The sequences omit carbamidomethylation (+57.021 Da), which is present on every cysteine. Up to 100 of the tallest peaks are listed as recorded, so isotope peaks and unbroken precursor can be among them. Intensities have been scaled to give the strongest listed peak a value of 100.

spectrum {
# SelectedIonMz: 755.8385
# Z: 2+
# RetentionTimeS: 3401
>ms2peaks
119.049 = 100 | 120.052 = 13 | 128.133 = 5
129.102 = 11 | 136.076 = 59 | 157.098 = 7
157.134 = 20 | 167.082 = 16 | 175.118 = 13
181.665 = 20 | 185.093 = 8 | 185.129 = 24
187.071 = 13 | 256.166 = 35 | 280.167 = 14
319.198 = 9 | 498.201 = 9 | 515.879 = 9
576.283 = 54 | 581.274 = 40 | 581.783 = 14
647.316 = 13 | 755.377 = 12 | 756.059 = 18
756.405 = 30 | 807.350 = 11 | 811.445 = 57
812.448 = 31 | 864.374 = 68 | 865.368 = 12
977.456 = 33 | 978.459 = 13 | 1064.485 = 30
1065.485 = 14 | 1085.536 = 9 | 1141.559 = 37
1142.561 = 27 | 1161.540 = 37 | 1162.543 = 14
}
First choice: EGYPSIGCAPCTAK - secure
Mods: only the fixed ones
Molecular formula: C63H99N17O22S2
Theoretical neutral mass: 1509.6592 Da
Intensity explained: 46%
Backbone bonds with an ion: 8 of 13
Protein: Adenosine 5'-phosphosulfate reductase (cysH, P9WIK3)
Position in protein: 216-229
Stretches of unproven order: E1-G2, C8-A9, P10-C11, T12-K14
Annotation: 864.374 -> y8, 136.076 -> Y immonium, 576.283 -> y5, 581.274 -> y11^2, 1161.540 -> y11, 977.456 -> y9, 1064.485 -> y10, 167.082 -> internal-PS-18, 1162.543 -> y11+i, 1065.485 -> y10+i, 978.459 -> y9+i, 187.071 -> b2, 129.102 -> y1-18, 807.350 -> y7, 319.198 -> y3, 185.093 -> internal-PS, 157.098 -> internal-PS-28

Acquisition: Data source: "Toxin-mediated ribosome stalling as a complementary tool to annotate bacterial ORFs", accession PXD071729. Species: Mycobacterium tuberculosis H37Rv. Peptides were produced with trypsin as the protease. Instrument used: Orbitrap Eclipse.